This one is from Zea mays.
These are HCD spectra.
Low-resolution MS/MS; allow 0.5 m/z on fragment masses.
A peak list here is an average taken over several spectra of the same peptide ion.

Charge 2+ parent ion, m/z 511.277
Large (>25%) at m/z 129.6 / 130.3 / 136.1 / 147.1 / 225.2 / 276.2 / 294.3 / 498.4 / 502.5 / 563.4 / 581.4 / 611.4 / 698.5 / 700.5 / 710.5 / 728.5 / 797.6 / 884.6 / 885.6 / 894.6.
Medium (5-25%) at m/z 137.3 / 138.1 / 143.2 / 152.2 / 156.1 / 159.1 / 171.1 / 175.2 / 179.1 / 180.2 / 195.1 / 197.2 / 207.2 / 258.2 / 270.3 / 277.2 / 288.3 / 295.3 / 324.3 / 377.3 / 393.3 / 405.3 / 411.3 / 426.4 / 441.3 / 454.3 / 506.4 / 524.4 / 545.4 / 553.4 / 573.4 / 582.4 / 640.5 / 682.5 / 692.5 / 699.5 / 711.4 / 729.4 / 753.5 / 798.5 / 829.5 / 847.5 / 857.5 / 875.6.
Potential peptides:
  HSVSLGFFK: 99%
Formula: C49H72N12O12
Assigned peaks: {"y1": 147.1, "a2": 197.2, "b2-18": 207.2, "b2": 225.2, "y2-18": 276.2, "y2": 294.3, "b3": 324.3, "b4-18": 393.3, "b4": 411.3, "y3": 441.3, "y4": 498.4, "precursor-18^2": 502.5, "b5-18": 506.4, "b5": 524.4, "a6": 553.4, "b6-18": 563.4, "b6": 581.4, "b6 M+1": 582.4, "y5": 611.4, "y6": 698.5, "y6 M+1": 699.5, "a7": 700.5, "b7-18": 710.5, "b7-18 M+1": 711.4, "b7": 728.5, "b7 M+1": 729.4, "y7": 797.6, "y7 M+1": 798.5, "b8-18": 857.5, "b8": 875.6, "y8": 884.6, "y8 M+1": 885.6}